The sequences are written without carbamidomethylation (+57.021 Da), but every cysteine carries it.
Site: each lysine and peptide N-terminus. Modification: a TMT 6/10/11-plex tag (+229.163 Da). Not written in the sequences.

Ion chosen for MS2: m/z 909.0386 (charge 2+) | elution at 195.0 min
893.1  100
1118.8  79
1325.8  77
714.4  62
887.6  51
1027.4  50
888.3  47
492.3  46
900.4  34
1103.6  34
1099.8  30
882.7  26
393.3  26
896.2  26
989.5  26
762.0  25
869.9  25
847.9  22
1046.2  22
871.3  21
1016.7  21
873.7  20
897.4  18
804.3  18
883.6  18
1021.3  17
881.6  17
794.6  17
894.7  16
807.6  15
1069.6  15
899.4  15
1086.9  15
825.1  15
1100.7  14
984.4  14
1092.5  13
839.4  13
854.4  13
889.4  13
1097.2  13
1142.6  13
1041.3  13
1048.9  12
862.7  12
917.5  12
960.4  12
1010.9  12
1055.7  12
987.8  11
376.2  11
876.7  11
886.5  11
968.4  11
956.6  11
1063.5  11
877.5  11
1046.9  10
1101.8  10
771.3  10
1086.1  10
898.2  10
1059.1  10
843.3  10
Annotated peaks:
m/z 376.2: y1 +K
m/z 714.4: y4 +PQI
m/z 1325.8: y9
m/z 393.3: b1 +Y
m/z 492.3: b2 +V
m/z 804.3: b5 +PQS
m/z 917.5: b6 +L
m/z 1103.6: b7 +W
Candidates, best first:
* YVPQSLWPQIK [very high]
PTMs: only the fixed ones; Chemical formula: C82[13C]8H139N17[15N]2O20; Monoisotopic mass: 1816.0653 Da; Precursor error: -1.5 ppm; Explained intensity: 20%; Order taken from the database: P3-S5, P8-I10

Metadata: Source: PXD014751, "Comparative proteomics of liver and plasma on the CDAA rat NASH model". Sample origin: Rattus norvegicus. Experimental condition: strain: Han Wistar (RjHan:WI); time: 12 weeks on diet; diet: CDAA and CSAA animals mixed in one TMT plex. The digest was prepared with trypsin. The instrument in this experiment was Orbitrap Fusion Lumos; ions were fragmented by CID. MS2 resolution: low (0.5 m/z tolerance).